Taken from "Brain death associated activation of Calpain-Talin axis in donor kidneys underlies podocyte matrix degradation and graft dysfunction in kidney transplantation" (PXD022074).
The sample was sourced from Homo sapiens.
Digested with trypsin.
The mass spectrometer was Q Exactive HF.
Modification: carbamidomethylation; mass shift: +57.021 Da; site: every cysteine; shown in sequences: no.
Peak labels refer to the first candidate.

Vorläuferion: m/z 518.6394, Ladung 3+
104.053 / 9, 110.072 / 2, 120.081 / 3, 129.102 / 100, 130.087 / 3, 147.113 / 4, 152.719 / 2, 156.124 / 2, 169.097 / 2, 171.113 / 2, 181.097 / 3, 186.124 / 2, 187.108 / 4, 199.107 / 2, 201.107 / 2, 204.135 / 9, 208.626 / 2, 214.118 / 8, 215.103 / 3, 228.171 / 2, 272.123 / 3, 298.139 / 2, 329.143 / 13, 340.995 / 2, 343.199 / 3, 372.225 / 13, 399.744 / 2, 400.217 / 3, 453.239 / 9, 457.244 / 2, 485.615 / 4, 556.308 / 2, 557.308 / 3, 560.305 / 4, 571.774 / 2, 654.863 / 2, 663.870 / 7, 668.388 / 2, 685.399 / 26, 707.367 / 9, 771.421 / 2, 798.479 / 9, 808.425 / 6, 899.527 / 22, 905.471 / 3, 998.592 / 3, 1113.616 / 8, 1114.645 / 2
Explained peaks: 147.113: y1+ +K, 204.135: y2+ +G, 685.399: y6+, 343.199: y6++, 798.479: y7+ +L, 399.744: y7++, 899.527: y8+ +T, 998.592: y9+ +V, 1113.616: y10+ +D, 557.308: y10++, 663.870: y13++ +GGV, 485.615: y14+++ +K, 228.171: b2+ +VK, 556.308: b6+, 129.102: y1-H2O+, 130.087: y1-NH3+, 186.124: y2-H2O+, 187.108: y2-NH3+, 654.863: y13-H2O++, 214.118: internal GGV, 272.123: internal GVD, 329.143: internal GGVD
Assignment: VKGGVDVTLPRVEGK 99%
Mods: none | Chemical formula: C68H120N20O21 | Mass error: +1.7 ppm | Backbone bonds with an ion: 9 of 14 | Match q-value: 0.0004 | Protein match: Neuroblast differentiation-associated protein AHNAK (AHNAK, Q09666) | Location: 583-597 | Observed mass: 1552.896 Da | Residues the ladder does not order: G3-V5, P10-E13